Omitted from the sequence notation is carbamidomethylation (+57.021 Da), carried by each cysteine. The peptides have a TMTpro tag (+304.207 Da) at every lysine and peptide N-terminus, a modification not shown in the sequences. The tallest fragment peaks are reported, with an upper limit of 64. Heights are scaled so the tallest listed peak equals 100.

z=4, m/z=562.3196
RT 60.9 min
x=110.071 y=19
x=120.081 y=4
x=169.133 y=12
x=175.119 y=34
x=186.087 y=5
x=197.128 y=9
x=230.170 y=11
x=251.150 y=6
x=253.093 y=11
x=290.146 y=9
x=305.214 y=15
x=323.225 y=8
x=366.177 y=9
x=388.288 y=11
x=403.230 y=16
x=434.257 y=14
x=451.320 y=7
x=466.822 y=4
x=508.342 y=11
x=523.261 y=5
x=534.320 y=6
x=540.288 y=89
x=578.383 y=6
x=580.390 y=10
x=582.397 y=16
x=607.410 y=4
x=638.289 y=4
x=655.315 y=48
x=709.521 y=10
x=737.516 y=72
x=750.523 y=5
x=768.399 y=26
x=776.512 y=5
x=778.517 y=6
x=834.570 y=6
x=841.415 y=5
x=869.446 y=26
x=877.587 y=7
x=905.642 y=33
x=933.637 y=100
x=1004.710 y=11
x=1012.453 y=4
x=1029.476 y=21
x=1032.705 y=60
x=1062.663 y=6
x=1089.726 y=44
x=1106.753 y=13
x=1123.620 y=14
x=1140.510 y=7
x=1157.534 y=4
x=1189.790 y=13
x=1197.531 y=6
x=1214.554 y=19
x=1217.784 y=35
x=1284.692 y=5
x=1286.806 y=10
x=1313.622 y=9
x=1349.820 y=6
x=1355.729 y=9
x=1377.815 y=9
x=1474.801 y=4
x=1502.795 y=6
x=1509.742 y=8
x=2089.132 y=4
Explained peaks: 110.071 (immonium H); 169.133 (int(PV-CO)); 175.119 (y1); 186.087 (int(GQ)); 197.128 (int(PV)); 251.150 (int(HL)); 253.093 (int(DH)); 290.146 (y2); 305.214 (intact tag); 366.177 (int(IDH)); 403.230 (y3); 508.342 (b4-NH3²⁺); 523.261 (y4-NH3); 540.288 (y4); 638.289 (y5-NH3); 655.315 (y5); 709.521 (a1); 737.516 (b1); 768.399 (y6); 834.570 (b2); 869.446 (y7); 905.642 (a3); 933.637 (b3); 1004.710 (a4); 1012.453 (y8-NH3); 1029.476 (y8); 1032.705 (b4); 1089.726 (b5); 1140.510 (y9-NH3); 1157.534 (y9); 1189.790 (a6); 1197.531 (y10-NH3); 1214.554 (y10); 1217.784 (b6); 1313.622 (y11); 1349.820 (a7); 1377.815 (b7); 1509.742 (y13)
Call: KPVVGQCTIDHLDR
Probability correct: 0.99
Alternative assignments: n/a
Mods: only the fixed ones
Monoisotopic mass: 2245.2498 Da
Matched intensity: 80%
Bonds covered: 13 of 13
Protein: Myoferlin (Myof, Q69ZN7)
Organism: Mus musculus

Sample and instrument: Source species: Mus musculus. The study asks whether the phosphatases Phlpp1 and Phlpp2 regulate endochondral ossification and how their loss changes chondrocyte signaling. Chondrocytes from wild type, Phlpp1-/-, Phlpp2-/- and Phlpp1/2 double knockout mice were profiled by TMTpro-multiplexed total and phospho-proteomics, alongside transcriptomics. Experimental condition: material: chondrocytes; extract: total protein (unenriched); fraction: 10. The proteins underwent trypsin digestion. Instrument = Orbitrap Fusion Lumos.